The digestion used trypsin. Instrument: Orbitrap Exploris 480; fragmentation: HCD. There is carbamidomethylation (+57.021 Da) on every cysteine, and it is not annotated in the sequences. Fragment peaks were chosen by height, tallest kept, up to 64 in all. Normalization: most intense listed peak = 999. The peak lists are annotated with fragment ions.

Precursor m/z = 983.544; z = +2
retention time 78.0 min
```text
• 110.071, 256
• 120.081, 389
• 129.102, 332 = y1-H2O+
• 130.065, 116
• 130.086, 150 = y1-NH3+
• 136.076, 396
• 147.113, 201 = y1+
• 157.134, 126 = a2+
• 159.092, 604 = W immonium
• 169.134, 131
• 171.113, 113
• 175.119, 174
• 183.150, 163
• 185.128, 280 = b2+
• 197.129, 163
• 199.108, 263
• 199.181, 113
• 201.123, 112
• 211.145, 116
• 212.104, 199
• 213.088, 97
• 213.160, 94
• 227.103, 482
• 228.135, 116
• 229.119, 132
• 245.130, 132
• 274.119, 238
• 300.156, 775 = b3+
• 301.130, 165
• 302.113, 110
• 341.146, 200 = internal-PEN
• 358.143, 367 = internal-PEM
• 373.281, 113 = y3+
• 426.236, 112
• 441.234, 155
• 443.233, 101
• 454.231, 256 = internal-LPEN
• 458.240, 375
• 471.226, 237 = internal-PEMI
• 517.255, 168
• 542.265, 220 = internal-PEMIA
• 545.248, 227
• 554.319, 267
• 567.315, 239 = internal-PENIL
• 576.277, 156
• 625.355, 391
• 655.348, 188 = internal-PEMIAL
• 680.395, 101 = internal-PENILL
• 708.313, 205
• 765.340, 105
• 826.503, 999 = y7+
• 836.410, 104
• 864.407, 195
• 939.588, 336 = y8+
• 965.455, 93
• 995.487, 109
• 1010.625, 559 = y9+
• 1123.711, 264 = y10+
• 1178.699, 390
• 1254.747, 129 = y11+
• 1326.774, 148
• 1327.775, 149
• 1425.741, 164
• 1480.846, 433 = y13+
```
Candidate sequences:
#1 IADWPEMIALPENILLK (99%)
Modified residues: none; Bonds covered: 10 of 16; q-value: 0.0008; Termini: one end was not made by the enzyme; Residues whose order the peaks leave open: I1-A2, P5-E6, P11-I14